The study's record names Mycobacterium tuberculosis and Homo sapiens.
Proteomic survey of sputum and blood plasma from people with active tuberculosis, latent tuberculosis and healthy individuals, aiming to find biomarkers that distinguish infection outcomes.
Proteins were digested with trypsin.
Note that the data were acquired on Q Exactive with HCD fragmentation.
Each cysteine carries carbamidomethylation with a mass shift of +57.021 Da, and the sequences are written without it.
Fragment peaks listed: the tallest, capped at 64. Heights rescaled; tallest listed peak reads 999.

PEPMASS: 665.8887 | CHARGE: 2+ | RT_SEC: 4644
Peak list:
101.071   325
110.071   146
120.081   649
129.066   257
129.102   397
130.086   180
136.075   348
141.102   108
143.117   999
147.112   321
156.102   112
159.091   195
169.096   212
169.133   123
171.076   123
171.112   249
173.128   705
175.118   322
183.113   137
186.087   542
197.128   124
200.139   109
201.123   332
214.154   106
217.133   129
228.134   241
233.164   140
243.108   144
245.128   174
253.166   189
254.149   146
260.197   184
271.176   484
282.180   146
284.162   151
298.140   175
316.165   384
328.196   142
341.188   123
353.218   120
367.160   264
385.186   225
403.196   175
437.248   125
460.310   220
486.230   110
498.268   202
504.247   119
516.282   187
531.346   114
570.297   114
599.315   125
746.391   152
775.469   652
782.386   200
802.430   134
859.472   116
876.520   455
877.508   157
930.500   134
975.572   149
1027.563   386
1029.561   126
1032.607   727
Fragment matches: 147.11: y1 +K, 260.20: y2 +L, 460.31: y4 +SI, 531.35: y5 +A, 775.47: y7 +PF, 876.52: y8 +T, 1032.61: y10 +GV, 129.07: b2 +GA, 186.09: b3 +G, 129.10: y1-H2O, 130.09: y1-NH3, 437.25: b6-H2O, 101.07: a2, 228.13: int(GIG), 316.17: int(PFA), 403.20: int(PFAS), 516.28: int(PFASI), 120.08: imm(F)
Interpretation: GAGIGVTPFASILK
Confidence in the match: high, 99%
Mods: none
Precursor error: -2.1 ppm
Share of listed intensity explained: 39%
Backbone bonds with an ion: 9 of 13
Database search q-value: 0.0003
Measured neutral mass: 1329.763 Da
Specificity: one end was not made by the enzyme
Order not shown by the fragments: G1-A2, G5-V6, P8-F9, S11-I12